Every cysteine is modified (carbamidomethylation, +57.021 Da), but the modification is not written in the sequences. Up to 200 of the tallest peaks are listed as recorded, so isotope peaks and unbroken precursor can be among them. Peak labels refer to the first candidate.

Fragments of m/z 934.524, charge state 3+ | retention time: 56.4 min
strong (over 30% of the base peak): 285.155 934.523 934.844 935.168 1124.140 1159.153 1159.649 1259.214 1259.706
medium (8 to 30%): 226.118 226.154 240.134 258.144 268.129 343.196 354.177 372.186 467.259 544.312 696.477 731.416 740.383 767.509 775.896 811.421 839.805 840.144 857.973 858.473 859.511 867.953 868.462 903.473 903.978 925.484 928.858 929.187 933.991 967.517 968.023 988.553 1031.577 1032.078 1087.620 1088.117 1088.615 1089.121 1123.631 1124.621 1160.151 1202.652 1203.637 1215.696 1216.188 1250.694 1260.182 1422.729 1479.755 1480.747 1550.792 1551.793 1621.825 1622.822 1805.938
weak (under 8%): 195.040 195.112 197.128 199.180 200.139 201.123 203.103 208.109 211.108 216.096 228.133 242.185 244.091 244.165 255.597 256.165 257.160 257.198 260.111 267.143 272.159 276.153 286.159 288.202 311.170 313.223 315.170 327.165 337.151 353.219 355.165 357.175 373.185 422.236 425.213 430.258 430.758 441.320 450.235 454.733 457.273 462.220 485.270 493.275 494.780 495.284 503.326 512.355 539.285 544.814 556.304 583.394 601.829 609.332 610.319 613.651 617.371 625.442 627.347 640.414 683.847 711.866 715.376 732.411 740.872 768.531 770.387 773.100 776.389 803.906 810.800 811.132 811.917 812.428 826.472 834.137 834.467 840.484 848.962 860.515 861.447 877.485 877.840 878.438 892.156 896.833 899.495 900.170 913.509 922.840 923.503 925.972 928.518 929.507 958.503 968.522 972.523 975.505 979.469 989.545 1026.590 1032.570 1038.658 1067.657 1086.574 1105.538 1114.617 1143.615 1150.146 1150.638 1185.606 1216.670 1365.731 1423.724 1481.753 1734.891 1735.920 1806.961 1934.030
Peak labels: y4 = 503.326, y5 = 617.371, y6 = 731.416, y7 = 859.511, y7 2+ = 430.258, y8 = 988.553, y8 2+ = 494.780, y9 = 1087.620, y9 2+ = 544.312, y10 = 1202.652, y10 2+ = 601.829, y11 = 1365.731, y12 = 1422.729, y12 2+ = 711.866, y13 = 1479.755, y13 2+ = 740.383, y14 = 1550.792, y14 2+ = 775.896, y15 = 1621.825, y15 2+ = 811.421, y16 = 1734.891, y16 2+ = 867.953, y17 = 1805.938, y17 2+ = 903.473, y18 = 1934.030, y18 2+ = 967.517, y19 2+ = 1031.577, y21 2+ = 1123.631, y22 2+ = 1159.153, y23 2+ = 1215.696, y24 2+ = 1259.214, y24 3+ = 839.805, b3 = 285.155, b4 = 372.186, b5 = 485.270, b6 = 556.304, b7 = 627.347, b11 = 1067.657, b18 2+ = 857.973, y2-H2O = 242.185, y3-NH3 2+ = 200.139, y10-NH3 = 1185.606, y18-H2O 2+ = 958.503, y21-H2O 2+ = 1114.617, y22-H2O 2+ = 1150.146, y22-NH3 2+ = 1150.638, y24-NH3 2+ = 1250.694, b3-H2O = 267.143, b3-NH3 = 268.129, b4-H2O = 354.177, b4-NH3 = 355.165, b5-H2O = 467.259, b6-NH3 = 539.285, b7-H2O = 609.332, b7-NH3 = 610.319, b18-H2O 2+ = 848.962, a3 = 257.160, a5 = 457.273, precursor-H2O 3+ = 928.518, precursor-NH3 3+ = 928.858, precursor 3+ = 934.523, int(LS) = 201.123, int(EK-H2O) = 240.134, int(LAA) = 256.165, int(KK) = 257.198, int(EK) = 258.144, int(SLA) = 272.159, int(ALK) = 313.223, int(SLAA) = 343.196, int(ALKK) = 441.320, b3 isotope = 286.159, y7 2+ isotope = 430.758, y8 2+ isotope = 495.284, y9 2+ isotope = 544.814, y15 2+ isotope = 811.917, y24 3+ isotope = 840.144, y24 3+ 2nd isotope = 840.484, b18 2+ isotope = 858.473, y7 isotope = 860.515, y16 2+ isotope = 868.462, y17 2+ isotope = 903.978, precursor-NH3 3+ isotope = 929.187, y18 2+ isotope = 968.023, y18 2+ 2nd isotope = 968.522, y19 2+ isotope = 1032.078, y21 2+ isotope = 1124.140, y22 2+ isotope = 1159.649, y22 2+ 2nd isotope = 1160.151, y23 2+ isotope = 1216.188, y24 2+ isotope = 1259.706, y12 isotope = 1423.724, y13 isotope = 1480.747, y13 2nd isotope = 1481.753, y14 isotope = 1551.793, y15 isotope = 1622.822
ID: NGLSLAALKKALAAGGYDVEKNNSRIK
Estimated confidence: very strong
Mods: none
Elemental formula: C122H209N37O38
Theoretical neutral mass: 2800.5559 Da
Protein's organism: Homo sapiens
Neutral mass: 2800.550 Da

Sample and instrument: The sample under study is from Homo sapiens. Sample details: clinical group: rheumatoid arthritis; material: CD14+ monocytes; method: LC-MS/MS Q Exactive. The protease used was trypsin. Fragmentation = HCD.